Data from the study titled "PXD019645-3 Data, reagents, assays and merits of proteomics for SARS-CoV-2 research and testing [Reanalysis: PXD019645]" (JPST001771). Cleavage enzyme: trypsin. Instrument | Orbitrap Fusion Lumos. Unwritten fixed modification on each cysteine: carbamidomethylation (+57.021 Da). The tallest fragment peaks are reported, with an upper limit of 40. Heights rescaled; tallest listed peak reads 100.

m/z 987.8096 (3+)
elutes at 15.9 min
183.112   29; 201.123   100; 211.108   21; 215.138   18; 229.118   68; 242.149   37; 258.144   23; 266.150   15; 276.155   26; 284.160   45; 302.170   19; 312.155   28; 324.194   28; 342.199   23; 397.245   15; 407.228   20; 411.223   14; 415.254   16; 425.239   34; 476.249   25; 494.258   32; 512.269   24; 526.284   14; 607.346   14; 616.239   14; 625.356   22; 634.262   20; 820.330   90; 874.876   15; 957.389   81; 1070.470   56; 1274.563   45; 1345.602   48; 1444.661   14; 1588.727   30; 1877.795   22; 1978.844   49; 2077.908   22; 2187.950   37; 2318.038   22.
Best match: EVLTSLLQVTECGSVAGFLHGENEDEK, probability 0.99
Modifications: only the fixed ones
Molecular formula: C126H201N33O47S
Monoisotopic mass: 2960.4073 Da
Mass error: -0.1 ppm
Backbone bonds with an ion: 15 of 26
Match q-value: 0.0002
Order taken from the database: E1-V2, T4-Q8, G13-S14, G17-F18, G21-E22, N23-D25, E26-K27
Peak assignments: a2 at 201.123, b2-H2O at 211.108, int(LT) at 215.138, b2 at 229.118, int(LQ) at 242.149, y2-H2O at 258.144, y2 at 276.155, int(LTS-H2O) at 284.160, int(LTS) at 302.170, b3-H2O at 324.194, b3 at 342.199, int(LTSL) at 415.254, b4-H2O at 425.239, b5-H2O at 512.269, b6-H2O at 625.356, y5 at 634.262, y7 at 820.330, y16^2+ at 874.876, y8 at 957.389, y9 at 1070.470, y11 at 1274.563, y12 at 1345.602, y13 at 1444.661, y15 at 1588.727, y17 at 1877.795, y18 at 1978.844, y19 at 2077.908, y20-H2O at 2187.950